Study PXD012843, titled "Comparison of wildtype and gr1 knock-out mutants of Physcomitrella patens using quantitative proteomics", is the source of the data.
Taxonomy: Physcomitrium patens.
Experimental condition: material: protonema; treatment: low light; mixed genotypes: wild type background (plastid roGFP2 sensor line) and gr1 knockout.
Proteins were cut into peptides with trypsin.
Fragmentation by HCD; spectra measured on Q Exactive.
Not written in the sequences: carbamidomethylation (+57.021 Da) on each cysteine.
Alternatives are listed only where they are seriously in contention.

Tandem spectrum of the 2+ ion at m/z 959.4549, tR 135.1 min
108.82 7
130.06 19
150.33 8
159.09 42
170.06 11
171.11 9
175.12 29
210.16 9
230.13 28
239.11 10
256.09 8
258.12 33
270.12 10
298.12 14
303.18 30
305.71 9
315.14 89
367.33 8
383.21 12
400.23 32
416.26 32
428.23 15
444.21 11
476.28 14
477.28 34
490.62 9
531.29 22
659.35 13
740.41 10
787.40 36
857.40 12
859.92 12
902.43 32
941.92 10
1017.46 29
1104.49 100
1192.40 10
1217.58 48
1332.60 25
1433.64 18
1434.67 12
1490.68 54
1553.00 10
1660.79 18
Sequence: WAGLGTDISDDQQDIQR
How sure: confident, 99%
Could also be: -
Formula: C80H124N24O31 | Precursor mass error: +4.6 ppm | Share of listed intensity explained: 73% | Measured neutral mass: 1916.895 Da
Matched peaks: 159.09 -> Imm-W; 171.11 -> int GL; 175.12 -> y1; 230.13 -> a2; 258.12 -> b2; 303.18 -> y2; 315.14 -> b3; 400.23 -> a4; 416.26 -> y3; 428.23 -> b4; 531.29 -> y4; 659.35 -> y5; 787.40 -> y6; 857.40 -> y16-H2O++; 902.43 -> y7; 1017.46 -> y8; 1104.49 -> y9; 1217.58 -> y10; 1332.60 -> y11; 1433.64 -> y12; 1490.68 -> y13